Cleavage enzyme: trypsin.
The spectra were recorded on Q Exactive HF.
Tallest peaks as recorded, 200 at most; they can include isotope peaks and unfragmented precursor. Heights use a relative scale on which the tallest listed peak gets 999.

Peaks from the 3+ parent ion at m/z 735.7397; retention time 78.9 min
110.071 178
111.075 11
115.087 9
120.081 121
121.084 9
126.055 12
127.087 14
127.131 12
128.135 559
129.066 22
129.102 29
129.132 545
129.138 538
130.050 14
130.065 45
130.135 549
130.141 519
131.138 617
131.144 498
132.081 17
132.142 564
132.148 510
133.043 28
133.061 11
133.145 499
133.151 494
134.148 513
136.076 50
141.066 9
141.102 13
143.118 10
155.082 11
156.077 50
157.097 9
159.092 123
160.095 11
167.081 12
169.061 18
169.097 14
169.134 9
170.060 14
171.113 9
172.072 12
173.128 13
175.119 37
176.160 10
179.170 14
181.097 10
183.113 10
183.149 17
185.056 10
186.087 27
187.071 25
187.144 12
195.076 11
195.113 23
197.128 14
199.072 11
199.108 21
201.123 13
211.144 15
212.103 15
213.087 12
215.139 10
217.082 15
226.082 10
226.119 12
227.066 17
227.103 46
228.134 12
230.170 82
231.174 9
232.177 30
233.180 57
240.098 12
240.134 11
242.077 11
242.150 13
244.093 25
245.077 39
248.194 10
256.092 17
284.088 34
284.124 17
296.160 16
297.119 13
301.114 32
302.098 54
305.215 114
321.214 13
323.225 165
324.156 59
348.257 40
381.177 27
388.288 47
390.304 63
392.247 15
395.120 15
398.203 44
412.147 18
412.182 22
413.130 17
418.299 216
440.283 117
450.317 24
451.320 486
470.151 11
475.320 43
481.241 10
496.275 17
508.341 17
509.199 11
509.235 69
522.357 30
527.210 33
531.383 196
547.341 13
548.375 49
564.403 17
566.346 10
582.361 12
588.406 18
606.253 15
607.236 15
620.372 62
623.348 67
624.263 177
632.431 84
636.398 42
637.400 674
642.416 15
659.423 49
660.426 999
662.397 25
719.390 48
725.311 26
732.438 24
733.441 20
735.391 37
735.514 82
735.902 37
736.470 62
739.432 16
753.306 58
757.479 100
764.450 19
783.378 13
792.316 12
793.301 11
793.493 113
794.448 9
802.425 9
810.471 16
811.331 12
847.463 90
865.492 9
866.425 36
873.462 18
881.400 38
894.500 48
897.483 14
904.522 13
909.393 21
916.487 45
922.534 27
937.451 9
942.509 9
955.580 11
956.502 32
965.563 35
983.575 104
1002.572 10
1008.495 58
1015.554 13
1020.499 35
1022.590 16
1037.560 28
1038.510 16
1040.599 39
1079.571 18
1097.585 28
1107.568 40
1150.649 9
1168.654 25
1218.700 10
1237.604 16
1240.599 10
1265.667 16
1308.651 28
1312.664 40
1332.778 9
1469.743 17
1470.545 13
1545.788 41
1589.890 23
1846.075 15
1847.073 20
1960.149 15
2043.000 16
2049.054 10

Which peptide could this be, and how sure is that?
{"(tmtpro)-ILEPPEGQDEGVWK(tmtpro)": "99%"}

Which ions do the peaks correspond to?
660.426	b(3)
637.400	y(2)
131.138	reporter
132.142	reporter
128.135	reporter
130.135	reporter
129.132	reporter
129.138	reporter
130.141	reporter
134.148	reporter
132.148	reporter
133.145	reporter
131.144	reporter
133.151	reporter
451.320	y(1)
418.299	b(1)
531.383	b(2)
624.263	internal PPEGQD
159.092	immonium W
305.215	whole tag
793.493	y(4)
983.575	b(6)
757.479	b(4)
632.431	a(3)
509.235	internal PPEGQ
390.304	a(1)
620.372	y(2)-NH3
324.156	internal EPP
302.098	internal DEG
227.103	internal EP
1545.788	y(11)
245.077	internal DE
1040.599	b(7)
965.563	b(6)-H2O
284.088	internal DEG-H2O
527.210	internal PEGQD
301.114	internal GQD
129.102	internal GV-CO
1037.560	y(6)
381.177	internal PPEG
922.534	y(5)
186.087	internal GQ
187.071	internal EG
1168.654	b(8)
244.093	internal QD
195.113	internal PP
412.182	internal PEGQ
199.108	internal EP-CO
169.061	internal EG-H2O
227.066	internal DE-H2O
1469.743	b(11)
284.124	internal PEG
1022.590	b(7)-H2O
1265.667	b(9)-H2O
642.416	b(3)-H2O
217.082	internal DE-CO
904.522	y(5)-H2O
127.131	reporter
160.095	immonium W isotope
955.580	a(6)
157.097	internal GV
1150.649	b(8)-H2O

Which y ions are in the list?
y1, y2, y4, y5, y6 and y11.

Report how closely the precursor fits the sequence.
Since the calculated m/z is 735.7398, the error works out to -0.1 ppm.

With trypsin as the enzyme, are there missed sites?
No.

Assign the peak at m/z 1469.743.
m/z 1469.743 corresponds to b(11), i.e. the first 11 residues (ILEPPEGQDEG), charge 1+.